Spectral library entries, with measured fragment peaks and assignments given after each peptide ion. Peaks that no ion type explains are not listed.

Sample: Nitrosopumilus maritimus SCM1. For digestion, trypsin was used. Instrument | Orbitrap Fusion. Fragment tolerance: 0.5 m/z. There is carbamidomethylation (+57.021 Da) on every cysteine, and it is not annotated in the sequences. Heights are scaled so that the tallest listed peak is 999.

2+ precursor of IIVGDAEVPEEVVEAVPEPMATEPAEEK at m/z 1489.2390
227.11 79 b2
498.25 41 b5
569.33 42 b6
573.30 196 y5
574.32 45 y5 13C
670.48 51 a7
680.40 49 b7-H2O
684.38 203 y6-H2O
698.42 289 b7
699.39 94 b7 13C
769.40 42 a8
797.49 254 b8
798.47 91 b8 13C
803.43 43 y7
874.46 81 y8
1102.54 223 y10
1103.57 125 y10 13C
1251.74 38 b12
1328.68 999 y12
1329.65 461 y12 13C
1427.74 220 y13
1428.68 59 y13 13C
1498.67 90 y14
1550.80 65 b15
1627.92 44 y15
1628.81 39 y15 13C
Reliability: secure

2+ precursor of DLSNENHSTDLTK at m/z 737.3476
129.12 311 y1-H2O
147.12 560 y1
201.16 992 a2
229.10 426 b2
248.20 524 y2
361.29 409 y3
559.26 201 b5
570.88 160 y10-H2O^2
579.76 211 y10^2
623.28 999 y11^2
664.35 486 y6
679.88 295 y12^2
728.38 419 parent-H2O^2
801.47 303 y7
915.50 421 y8
916.54 206 y8 13C
998.41 205 b9
1044.53 226 y9
1113.52 433 b10
1114.49 233 b10 13C
1158.60 200 y10
1159.58 183 y10 13C
1226.60 285 b11
1245.60 336 y11
1246.56 257 y11 13C
Reliability: secure